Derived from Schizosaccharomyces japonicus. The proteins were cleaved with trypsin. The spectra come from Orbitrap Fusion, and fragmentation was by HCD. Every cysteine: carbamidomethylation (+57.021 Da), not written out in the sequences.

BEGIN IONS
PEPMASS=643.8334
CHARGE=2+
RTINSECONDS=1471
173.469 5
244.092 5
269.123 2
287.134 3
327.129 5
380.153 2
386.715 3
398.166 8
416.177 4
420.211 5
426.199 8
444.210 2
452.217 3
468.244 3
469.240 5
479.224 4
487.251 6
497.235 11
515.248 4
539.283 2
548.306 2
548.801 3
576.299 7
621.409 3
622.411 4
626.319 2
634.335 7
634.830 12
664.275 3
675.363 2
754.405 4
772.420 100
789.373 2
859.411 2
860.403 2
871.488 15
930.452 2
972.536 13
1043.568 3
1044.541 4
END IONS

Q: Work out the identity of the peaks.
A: [(420.211, "y4+"), (576.299, "y6+ +GV"), (675.363, "y7+ +V"), (772.420, "y8+ +P"), (386.715, "y8++"), (871.488, "y9+ +V"), (972.536, "y10+ +T"), (1043.568, "y11+ +A"), (244.092, "b3+ +AN(deam)G"), (416.177, "b5+ +AT"), (515.248, "b6+ +V"), (754.405, "y8-H2O+"), (398.166, "b5-H2O+"), (497.235, "b6-H2O+"), (487.251, "a6+"), (634.830, "parent-H2O++"), (468.244, "internal PVGVD"), (539.283, "internal PVGVDA")]

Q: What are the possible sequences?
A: AN(deam)GATVPVGVDASK
Confidence: 98%

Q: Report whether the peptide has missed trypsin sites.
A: None present.

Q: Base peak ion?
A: m/z 772.420 = y8+; the last 8 residues (PVGVDASK), charge 1+.